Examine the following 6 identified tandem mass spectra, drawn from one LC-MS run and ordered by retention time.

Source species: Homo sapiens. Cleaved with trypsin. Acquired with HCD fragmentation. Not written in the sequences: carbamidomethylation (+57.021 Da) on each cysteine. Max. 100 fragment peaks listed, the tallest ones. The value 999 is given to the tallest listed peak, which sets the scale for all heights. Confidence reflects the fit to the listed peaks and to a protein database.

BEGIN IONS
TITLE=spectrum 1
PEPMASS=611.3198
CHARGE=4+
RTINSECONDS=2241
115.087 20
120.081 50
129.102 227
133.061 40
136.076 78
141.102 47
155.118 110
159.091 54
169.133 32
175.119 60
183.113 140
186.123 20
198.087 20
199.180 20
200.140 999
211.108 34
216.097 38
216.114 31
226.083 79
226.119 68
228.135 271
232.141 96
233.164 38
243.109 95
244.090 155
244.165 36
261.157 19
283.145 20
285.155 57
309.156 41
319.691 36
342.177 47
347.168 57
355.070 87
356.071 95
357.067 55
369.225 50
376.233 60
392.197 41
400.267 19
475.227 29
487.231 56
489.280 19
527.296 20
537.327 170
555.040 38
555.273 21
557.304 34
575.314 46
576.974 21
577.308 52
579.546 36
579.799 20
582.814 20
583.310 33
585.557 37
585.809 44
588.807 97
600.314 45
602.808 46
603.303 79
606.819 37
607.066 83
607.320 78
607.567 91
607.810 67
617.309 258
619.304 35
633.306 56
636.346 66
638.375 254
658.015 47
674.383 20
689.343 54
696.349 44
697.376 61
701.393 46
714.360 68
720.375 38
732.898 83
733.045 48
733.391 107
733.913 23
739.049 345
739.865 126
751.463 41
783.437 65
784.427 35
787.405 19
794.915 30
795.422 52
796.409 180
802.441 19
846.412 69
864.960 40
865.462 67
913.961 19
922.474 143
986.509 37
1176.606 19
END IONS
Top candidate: NIGWKDYTAYRWHLTHRPK - very high, 99%
PTMs: none
Chemical formula: C114H164N34O27
Calculated monoisotopic mass: 2441.2505 Da
Intensity explained: 51%
Fragment matches: y1-H2O = 129.102 | imm Y = 136.076 | imm W = 159.091 | a2 = 200.140 | b2-NH3 = 211.108 | b2 = 228.135 | y2 = 244.165 | b3 = 285.155 | y5++ = 319.691 | y6++ = 376.233 | y3 = 400.267 | int(GWKD) = 487.231 | y4 = 537.327 | y13+++ = 576.974 | y18++++ = 582.814 | prec-H2O++++ = 606.819 | prec-NH3++++ = 607.066 | prec-NH3++++ M+1 = 607.320 | prec-NH3++++ M+2 = 607.567 | y5 = 638.375 | y15+++ = 658.015 | b6-H2O = 696.349 | y10++ = 697.376 | b6 = 714.360 | y11++ = 732.898 | y17+++ = 739.049 | y6 = 751.463 | y12++ = 783.437 | b13++ = 846.412 | y13++ = 864.960 | y13++ M+1 = 865.462 | y14-NH3++ = 913.961 | y14++ = 922.474 | y15++ = 986.509

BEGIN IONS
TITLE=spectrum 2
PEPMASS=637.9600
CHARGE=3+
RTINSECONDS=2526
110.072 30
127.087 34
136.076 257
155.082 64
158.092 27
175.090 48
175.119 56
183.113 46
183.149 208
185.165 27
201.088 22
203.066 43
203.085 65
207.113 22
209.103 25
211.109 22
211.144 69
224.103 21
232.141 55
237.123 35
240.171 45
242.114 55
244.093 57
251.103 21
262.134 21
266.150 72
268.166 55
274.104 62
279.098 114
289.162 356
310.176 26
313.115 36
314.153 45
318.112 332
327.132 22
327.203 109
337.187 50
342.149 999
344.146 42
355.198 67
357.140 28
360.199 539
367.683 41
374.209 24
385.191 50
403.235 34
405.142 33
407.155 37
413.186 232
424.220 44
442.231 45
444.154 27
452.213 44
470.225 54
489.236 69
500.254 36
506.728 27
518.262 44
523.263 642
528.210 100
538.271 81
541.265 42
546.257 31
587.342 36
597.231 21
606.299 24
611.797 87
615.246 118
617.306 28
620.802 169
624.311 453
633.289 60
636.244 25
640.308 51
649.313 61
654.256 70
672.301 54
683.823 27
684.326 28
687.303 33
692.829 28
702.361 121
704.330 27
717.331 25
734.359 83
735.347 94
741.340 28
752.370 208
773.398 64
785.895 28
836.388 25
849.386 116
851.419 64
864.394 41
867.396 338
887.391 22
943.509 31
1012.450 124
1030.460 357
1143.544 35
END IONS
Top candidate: [Gln->pyro-Glu]-QVMADSGPIYDQTYAGGR - high, 90%
PTMs: cyclisation to pyroglutamate on the N-terminus
Chemical formula: C82H122N22O29S
Calculated monoisotopic mass: 1910.8469 Da
Intensity explained: 82%
Fragment matches: int(GP-CO) = 127.087 | imm Y = 136.076 | int(GP) = 155.082 | y1-NH3 = 158.092 | int(MA-CO) = 175.090 | y1 = 175.119 | a2 = 183.113 | int(PI-CO) = 183.149 | int(DS) = 203.066 | int(MA) = 203.085 | b2 = 211.109 | int(PI) = 211.144 | int(SGP-H2O) = 224.103 | y2 = 232.141 | int(SGP) = 242.114 | int(DQ) = 244.093 | int(YD-CO) = 251.103 | y5++ = 262.134 | int(GPI) = 268.166 | int(ADS) = 274.104 | int(YD) = 279.098 | y3 = 289.162 | a3 = 314.153 | int(MAD) = 318.112 | b3 = 342.149 | int(SGPI) = 355.198 | int(DSGP) = 357.140 | y4 = 360.199 | y7-H2O++ = 367.683 | int(PIY) = 374.209 | a4 = 385.191 | int(MADS) = 405.142 | int(YDQ) = 407.155 | b4 = 413.186 | int(PIYD) = 489.236 | y9-H2O++ = 506.728 | y5 = 523.263 | b5 = 528.210 | b6-H2O = 597.231 | y6-H2O = 606.299 | y11-H2O++ = 611.797 | b6 = 615.246 | y11++ = 620.802 | y6 = 624.311 | y12-H2O++ = 640.308 | y12++ = 649.313 | b7-H2O = 654.256 | y13-H2O++ = 683.823 | y13-H2O++ M+1 = 684.326 | y13++ = 692.829 | y7-H2O = 734.359 | y7-NH3 = 735.347 | y14-H2O++ = 741.340 | y7 = 752.370 | y8-H2O = 849.386 | b9-H2O = 864.394 | y8 = 867.396 | y9-H2O = 1012.450 | y9 = 1030.460 | y10 = 1143.544

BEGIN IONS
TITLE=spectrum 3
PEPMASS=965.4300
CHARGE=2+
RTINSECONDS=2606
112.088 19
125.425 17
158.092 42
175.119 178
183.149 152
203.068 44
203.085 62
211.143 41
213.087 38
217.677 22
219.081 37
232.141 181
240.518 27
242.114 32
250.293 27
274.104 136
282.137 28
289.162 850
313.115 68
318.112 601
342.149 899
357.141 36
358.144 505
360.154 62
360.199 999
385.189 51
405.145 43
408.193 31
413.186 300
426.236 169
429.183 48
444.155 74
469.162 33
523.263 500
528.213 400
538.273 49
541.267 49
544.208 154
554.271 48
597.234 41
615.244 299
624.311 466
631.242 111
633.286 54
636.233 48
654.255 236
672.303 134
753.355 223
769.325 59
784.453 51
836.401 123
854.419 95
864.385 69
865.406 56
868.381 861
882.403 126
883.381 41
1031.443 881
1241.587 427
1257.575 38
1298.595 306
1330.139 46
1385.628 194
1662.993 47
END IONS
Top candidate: QVMADSGPIYDQ[Deamidated]TYAGGR - high, 90%
PTMs: deamidation on Q12
Chemical formula: C82H124N22O30S
Calculated monoisotopic mass: 1928.8574 Da
Intensity explained: 77%
Fragment matches: imm R-NH3 = 112.088 | y1-NH3 = 158.092 | y1 = 175.119 | int(PI-CO) = 183.149 | int(DS) = 203.068 | int(MA) = 203.085 | int(PI) = 211.143 | y2 = 232.141 | int(SGP) = 242.114 | int(ADS) = 274.104 | y3 = 289.162 | int(MAD) = 318.112 | b3-NH3 = 342.149 | int(DSGP) = 357.141 | y4 = 360.199 | int(MADS) = 405.145 | b4-NH3 = 413.186 | y5 = 523.263 | b5-NH3 = 528.213 | b6-NH3 = 615.244 | y6 = 624.311 | y7 = 753.355 | b8-NH3 = 769.325 | y8 = 868.381 | b9-NH3 = 882.403 | y9 = 1031.443 | y11 = 1241.587 | y12 = 1298.595 | y13 = 1385.628

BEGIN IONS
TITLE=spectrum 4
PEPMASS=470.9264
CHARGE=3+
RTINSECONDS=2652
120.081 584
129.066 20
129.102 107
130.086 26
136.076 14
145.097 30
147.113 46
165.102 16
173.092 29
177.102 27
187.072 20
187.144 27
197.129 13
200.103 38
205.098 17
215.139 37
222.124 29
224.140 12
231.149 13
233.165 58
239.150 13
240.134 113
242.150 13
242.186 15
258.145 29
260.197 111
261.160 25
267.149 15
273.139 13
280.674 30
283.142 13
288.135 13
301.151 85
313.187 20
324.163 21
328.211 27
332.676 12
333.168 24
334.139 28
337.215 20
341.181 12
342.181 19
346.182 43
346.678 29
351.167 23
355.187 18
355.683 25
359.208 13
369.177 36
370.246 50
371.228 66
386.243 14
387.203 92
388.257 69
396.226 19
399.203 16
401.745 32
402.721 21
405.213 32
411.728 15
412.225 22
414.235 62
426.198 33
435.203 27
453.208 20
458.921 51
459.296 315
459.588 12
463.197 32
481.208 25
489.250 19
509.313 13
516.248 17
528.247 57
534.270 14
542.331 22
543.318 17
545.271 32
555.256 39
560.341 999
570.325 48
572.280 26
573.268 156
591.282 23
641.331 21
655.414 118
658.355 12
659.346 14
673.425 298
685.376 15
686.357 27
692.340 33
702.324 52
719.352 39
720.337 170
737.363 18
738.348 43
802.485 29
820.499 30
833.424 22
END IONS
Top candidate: Q[Deamidated]KEGFFLTAQLK - very high, 99%
PTMs: deamidation on Q1
Chemical formula: C66H103N15O19
Calculated monoisotopic mass: 1409.7555 Da
Intensity explained: 77%
Fragment matches: imm F = 120.081 | y1-H2O = 129.102 | y1-NH3 = 130.086 | int(TA-CO) = 145.097 | y1 = 147.113 | int(TA) = 173.092 | int(GF-CO) = 177.102 | int(EG) = 187.072 | int(LT-CO) = 187.144 | int(LT-H2O) = 197.129 | int(AQ) = 200.103 | int(GF) = 205.098 | int(LT) = 215.139 | int(FL-CO) = 233.165 | b2-H2O = 240.134 | int(QL) = 242.150 | y2-H2O = 242.186 | b2 = 258.145 | y2 = 260.197 | int(FL) = 261.160 | y5++ = 280.674 | int(TAQ-H2O) = 283.142 | int(TAQ) = 301.151 | int(AQL) = 313.187 | y6-H2O++ = 328.211 | int(EGF) = 334.139 | y6++ = 337.215 | b3-H2O = 369.177 | y3-H2O = 370.246 | y3-NH3 = 371.228 | y3 = 388.257 | y7-H2O++ = 401.745 | int(LTAQ) = 414.235 | b4-H2O = 426.198 | y4 = 459.296 | int(EGFF) = 481.208 | y5-H2O = 542.331 | y5-NH3 = 543.318 | y5 = 560.341 | b5-H2O = 573.268 | b5 = 591.282 | y6-H2O = 655.414 | y6 = 673.425 | b6-H2O = 720.337 | b6 = 738.348 | y7-H2O = 802.485 | y7 = 820.499 | b7-H2O = 833.424

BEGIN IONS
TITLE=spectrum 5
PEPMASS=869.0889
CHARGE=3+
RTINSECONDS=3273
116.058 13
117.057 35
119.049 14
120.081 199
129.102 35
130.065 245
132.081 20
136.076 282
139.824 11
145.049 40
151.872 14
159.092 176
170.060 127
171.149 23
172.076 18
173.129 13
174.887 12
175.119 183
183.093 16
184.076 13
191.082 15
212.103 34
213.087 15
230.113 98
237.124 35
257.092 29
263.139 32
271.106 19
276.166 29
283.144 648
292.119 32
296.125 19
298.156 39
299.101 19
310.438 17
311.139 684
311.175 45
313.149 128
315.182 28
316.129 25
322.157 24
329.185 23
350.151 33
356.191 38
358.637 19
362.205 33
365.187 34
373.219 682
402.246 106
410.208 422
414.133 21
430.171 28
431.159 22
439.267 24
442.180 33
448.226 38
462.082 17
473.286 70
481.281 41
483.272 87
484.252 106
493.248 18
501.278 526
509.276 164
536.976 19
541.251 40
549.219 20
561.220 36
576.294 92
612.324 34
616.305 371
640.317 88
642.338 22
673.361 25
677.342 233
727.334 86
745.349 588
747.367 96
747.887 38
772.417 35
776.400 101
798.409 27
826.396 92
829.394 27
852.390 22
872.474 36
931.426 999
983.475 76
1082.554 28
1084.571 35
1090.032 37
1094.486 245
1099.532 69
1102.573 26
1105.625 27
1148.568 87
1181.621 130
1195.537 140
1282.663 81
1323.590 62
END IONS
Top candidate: FYVVMWKQVTQTYWEDQPTR - very high, 99%
PTMs: none
Chemical formula: C122H173N29O33S
Calculated monoisotopic mass: 2604.2471 Da
Intensity explained: 74%
Fragment matches: imm F = 120.081 | imm Y = 136.076 | imm W = 159.092 | y1 = 175.119 | int(TQ-H2O) = 212.103 | int(TQ) = 230.113 | int(YV) = 263.139 | y2 = 276.166 | a2 = 283.144 | b2 = 311.139 | int(WK) = 315.182 | int(WE) = 316.129 | int(YW-CO) = 322.157 | int(YW) = 350.151 | y3-NH3 = 356.191 | int(YVV) = 362.205 | y3 = 373.219 | b3 = 410.208 | int(WED) = 431.159 | a4 = 481.281 | y4-H2O = 483.272 | y4-NH3 = 484.252 | int(YVVM) = 493.248 | y4 = 501.278 | b4 = 509.276 | a5 = 612.324 | y5 = 616.305 | b5 = 640.317 | y6-H2O = 727.334 | y6 = 745.349 | b6 = 826.396 | y7 = 931.426 | y15++ = 983.475 | b8 = 1082.554 | y8 = 1094.486 | b9 = 1181.621 | y9 = 1195.537 | b10 = 1282.663 | y10 = 1323.590

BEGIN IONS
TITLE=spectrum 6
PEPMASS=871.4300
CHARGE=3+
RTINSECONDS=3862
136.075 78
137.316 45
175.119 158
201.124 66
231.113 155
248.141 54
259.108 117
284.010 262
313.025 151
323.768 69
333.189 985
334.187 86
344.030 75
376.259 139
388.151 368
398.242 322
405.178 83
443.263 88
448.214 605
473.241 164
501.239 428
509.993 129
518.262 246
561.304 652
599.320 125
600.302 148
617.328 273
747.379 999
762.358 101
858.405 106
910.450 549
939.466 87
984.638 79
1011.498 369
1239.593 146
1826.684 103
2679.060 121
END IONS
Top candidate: QFEIVSNGPADTLDLTYWIDGTR at M+1 - high, 85%
PTMs: none
Chemical formula: C117H175N29O39
Calculated monoisotopic mass: 2610.2602 Da
Intensity explained: 74%
Fragment matches: imm Y = 136.075 | y1 = 175.119 | a2 = 248.141 | b2-NH3 = 259.108 | y3 = 333.189 | b3-NH3 = 388.151 | b3 = 405.178 | y4 = 448.214 | b4-NH3 = 501.239 | b4 = 518.262 | y5 = 561.304 | b5-H2O = 599.320 | b5-NH3 = 600.302 | b5 = 617.328 | y6 = 747.379 | b8-NH3 = 858.405 | y7 = 910.450 | y8 = 1011.498 | y10 = 1239.593